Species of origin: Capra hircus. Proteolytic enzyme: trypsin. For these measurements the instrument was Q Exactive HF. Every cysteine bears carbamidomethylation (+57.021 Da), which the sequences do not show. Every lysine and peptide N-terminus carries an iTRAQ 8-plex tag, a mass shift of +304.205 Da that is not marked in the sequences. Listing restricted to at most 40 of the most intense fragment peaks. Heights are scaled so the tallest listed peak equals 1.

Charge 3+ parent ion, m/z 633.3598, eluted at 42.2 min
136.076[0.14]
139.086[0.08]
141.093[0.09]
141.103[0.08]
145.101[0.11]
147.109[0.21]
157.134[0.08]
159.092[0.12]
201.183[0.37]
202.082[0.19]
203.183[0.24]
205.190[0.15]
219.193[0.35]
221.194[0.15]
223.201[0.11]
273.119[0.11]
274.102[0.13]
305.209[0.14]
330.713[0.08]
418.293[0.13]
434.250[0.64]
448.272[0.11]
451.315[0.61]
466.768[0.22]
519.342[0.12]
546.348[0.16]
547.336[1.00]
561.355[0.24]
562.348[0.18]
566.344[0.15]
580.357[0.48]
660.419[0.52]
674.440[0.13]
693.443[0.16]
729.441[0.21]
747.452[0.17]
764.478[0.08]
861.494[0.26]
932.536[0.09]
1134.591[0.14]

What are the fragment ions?
547.34,b2+
434.25,b1+
451.32,y1+
660.42,b3+
580.36,y2+
861.49,b5+
729.44,b4-H2O+
202.08,internal SN
562.35,y2-H2O+
747.45,b4+
693.44,y3+
305.21,intact tag
1134.59,b8+
274.10,internal ASD
519.34,a2+
273.12,internal SNA
932.54,b6+
764.48,y4+

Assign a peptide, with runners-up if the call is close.
ELISNASDALEK, 99%

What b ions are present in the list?
b1, b2, b3, b4, b5, b6 and b8.

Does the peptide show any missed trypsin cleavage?
None were missed.

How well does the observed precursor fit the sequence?
The calculated value is m/z 633.3612, and the resulting error is -2.2 ppm.